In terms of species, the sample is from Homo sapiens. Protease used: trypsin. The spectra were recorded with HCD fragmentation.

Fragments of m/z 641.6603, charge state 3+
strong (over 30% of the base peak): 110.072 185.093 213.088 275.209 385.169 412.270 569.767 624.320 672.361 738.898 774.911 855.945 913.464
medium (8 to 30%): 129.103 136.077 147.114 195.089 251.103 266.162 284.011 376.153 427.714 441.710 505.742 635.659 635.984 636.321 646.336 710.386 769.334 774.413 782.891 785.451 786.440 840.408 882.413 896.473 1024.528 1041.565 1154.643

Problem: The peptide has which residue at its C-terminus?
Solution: Lysine, i.e. K.

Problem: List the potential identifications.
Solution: PDYAGHQLQQIMEHKK
P(correct): 0.99

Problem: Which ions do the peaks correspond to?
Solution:
110.072  immonium H
129.103  y1-H2O
136.077  immonium Y
147.114  y1
185.093  a2
195.089  int GH
213.088  b2
266.162  int HK
275.209  y2
376.153  b3
385.169  b7^2
412.270  y3
441.710  b8^2
505.742  b9^2
569.767  b10^2
635.659  precursor-H2O^3
635.984  precursor-NH3^3
636.321  precursor-NH3^3+i
672.361  y5
710.386  y11^2
738.898  y12^2
769.334  b7
774.413  y13^2
774.911  y13^2+i
785.451  y6
855.945  y14^2
882.413  b8
896.473  y7-NH3
913.464  y15^2
1024.528  y8-NH3
1041.565  y8
1154.643  y9

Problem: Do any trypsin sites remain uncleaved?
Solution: 1 left uncut: after K15.

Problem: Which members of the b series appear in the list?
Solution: b2, b3, b7, b8, b9 and b10.